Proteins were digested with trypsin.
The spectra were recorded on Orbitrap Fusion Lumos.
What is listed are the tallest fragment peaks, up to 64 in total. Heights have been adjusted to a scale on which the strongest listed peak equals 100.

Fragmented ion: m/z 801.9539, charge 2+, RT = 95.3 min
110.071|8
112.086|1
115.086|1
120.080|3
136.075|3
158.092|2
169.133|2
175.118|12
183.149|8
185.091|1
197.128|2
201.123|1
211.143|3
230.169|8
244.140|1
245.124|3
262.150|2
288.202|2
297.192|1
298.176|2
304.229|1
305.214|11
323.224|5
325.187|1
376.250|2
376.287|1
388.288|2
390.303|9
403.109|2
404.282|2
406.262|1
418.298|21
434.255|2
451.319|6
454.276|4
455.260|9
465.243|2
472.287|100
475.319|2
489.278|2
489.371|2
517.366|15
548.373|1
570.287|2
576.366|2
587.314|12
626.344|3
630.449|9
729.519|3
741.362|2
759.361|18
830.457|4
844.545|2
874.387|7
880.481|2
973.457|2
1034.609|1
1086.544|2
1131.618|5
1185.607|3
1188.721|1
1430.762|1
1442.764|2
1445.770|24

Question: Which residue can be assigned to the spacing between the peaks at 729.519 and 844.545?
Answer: They sit 115.026 apart, and that matches asparagine (N) with deamidation (residue mass 115.027).

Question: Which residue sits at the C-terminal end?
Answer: Arginine, written R.

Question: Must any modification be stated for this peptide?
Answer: Yes. On the peptide: a TMTpro tag on the N-terminus and deamidation on N5.

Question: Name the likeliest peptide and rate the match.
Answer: [TMTpro]-LVIVN[Deamidated]GDDPLSR, 99%

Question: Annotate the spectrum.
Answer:
m/z 175.118: y1
m/z 262.150: y2
m/z 472.287: y4
m/z 587.314: y5
m/z 759.361: y7
m/z 874.387: y8
m/z 973.457: y9
m/z 1086.544: y10
m/z 1185.607: y11
m/z 418.298: b1
m/z 517.366: b2
m/z 630.449: b3
m/z 729.519: b4
m/z 844.545: b5
m/z 1131.618: b8
m/z 158.092: y1-NH3
m/z 244.140: y2-H2O
m/z 245.124: y2-NH3
m/z 454.276: y4-H2O
m/z 455.260: y4-NH3
m/z 570.287: y5-NH3
m/z 390.303: a1
m/z 489.371: a2
m/z 183.149: internal PL-CO
m/z 201.123: internal LS
m/z 211.143: internal PL
m/z 298.176: internal PLS
m/z 403.109: internal N[Deamidated]GDD
m/z 112.086: immonium R-NH3
m/z 305.214: intact tag

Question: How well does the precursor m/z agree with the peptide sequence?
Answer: A theoretical m/z of 801.9547 puts the error at -1.0 ppm.